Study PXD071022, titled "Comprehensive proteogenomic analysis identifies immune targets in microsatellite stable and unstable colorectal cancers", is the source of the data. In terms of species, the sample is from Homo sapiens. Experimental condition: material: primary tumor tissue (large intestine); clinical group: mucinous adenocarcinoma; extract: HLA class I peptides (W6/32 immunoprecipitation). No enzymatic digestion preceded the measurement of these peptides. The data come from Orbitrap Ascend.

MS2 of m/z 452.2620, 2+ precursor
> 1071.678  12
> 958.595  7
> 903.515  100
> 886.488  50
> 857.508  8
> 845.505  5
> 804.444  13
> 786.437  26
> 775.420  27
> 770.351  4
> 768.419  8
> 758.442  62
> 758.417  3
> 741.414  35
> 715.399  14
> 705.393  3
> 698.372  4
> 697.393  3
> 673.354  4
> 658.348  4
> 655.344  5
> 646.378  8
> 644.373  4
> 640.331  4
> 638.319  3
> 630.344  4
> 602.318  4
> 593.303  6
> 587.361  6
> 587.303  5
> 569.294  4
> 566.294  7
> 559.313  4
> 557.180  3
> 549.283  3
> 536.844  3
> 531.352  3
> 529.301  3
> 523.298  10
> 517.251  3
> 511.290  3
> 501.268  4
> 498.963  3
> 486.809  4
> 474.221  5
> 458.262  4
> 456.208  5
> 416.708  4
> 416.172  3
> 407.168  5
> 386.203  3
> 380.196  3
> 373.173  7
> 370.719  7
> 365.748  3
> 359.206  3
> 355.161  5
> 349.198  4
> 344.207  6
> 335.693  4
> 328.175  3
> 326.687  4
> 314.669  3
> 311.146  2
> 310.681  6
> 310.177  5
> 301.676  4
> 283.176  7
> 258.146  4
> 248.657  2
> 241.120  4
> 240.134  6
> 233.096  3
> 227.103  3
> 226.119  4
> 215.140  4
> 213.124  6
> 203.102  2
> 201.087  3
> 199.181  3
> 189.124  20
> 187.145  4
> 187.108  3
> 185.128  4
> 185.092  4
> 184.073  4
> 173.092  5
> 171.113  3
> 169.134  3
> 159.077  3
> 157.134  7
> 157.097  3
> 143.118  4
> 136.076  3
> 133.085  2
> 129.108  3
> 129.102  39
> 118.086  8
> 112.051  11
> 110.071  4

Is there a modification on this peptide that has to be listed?
No, none to report.

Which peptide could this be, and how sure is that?
KEDKTLAV (very high, 99%)

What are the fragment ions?
118.086 → y1
171.113 → y2-H2O
189.124 → y2
240.134 → b2-H2O
241.120 → b2-NH3
258.146 → b2
349.198 → b6-H2O 2+
355.161 → b3-H2O
373.173 → b3
458.262 → internal DKTL
474.221 → internal EDKT
501.268 → b4
531.352 → y5
602.318 → b5
646.378 → y6
697.393 → b6-H2O
698.372 → b6-NH3
715.399 → b6
758.442 → a7
775.420 → y7
786.437 → b7
903.515 → prec

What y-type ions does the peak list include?
y1, y2, y5, y6 and y7.

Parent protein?
Solute carrier organic anion transporter family member 2B1 (SLCO2B1, O94956), residues 592 to 599.

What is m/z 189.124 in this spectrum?
For m/z 189.124, the assignment is y2: the last 2 residues (AV), charge 1+.

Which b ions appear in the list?
b2, b3, b4, b5, b6 and b7.